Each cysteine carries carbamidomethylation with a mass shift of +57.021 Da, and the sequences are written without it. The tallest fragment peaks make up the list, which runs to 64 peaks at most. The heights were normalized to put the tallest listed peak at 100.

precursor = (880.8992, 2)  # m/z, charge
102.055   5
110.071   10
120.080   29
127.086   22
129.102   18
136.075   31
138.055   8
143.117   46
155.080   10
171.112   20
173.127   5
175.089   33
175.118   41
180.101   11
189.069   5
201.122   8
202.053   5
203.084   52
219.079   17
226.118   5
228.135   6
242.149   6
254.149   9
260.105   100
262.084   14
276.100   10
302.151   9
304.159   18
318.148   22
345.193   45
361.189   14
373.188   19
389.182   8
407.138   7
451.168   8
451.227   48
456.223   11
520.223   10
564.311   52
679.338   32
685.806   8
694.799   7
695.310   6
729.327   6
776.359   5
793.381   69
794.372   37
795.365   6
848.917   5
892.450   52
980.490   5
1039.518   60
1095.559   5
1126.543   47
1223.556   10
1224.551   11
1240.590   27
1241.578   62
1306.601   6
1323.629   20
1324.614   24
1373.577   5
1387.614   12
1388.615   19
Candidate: AMGNM[+15.9949]NSFVNDIFER [75%]; or AM[+15.9949]GNMNSFVNDIFER [10%]
Source protein: Histone H2B type 1-N (H2BC15, Q32L48); Measured neutral mass: 1759.784 Da
Annotated peaks (top candidate): 260.105 [b3], 793.381 [y6], 1039.518 [y8], 564.311 [y4], 892.450 [y7], 203.084 [b2], 451.227 [y3], 1126.543 [y9], 175.118 [y1], 175.089 [a2], 679.338 [y5], 120.080 [imm F], 1240.590 [y10], 1323.629 [y11-CH4SO], 1388.615 [y11 M+1], 304.159 [y2], 262.084 [internal NM[+15.9949]], 1387.614 [y11], 1224.551 [y10-NH3 M+1], 1223.556 [y10-NH3], 685.806 [y11-NH3++], 189.069 [internal MG], 776.359 [y6-NH3], 102.055 [imm E]

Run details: Taxonomy: Bos taurus. Global proteome profiling of spermatozoa from the Indian zebu cattle breed Sahiwal, aiming at a comprehensive catalogue of sperm proteins with sub-organellar and Gene Ontology annotation. Peptides were fractionated by high pH reversed-phase chromatography and analysed in duplicate; there are no comparison groups. The sample: strain: Sahiwal; material: spermatozoa. The proteins underwent trypsin digestion. Run on maXis.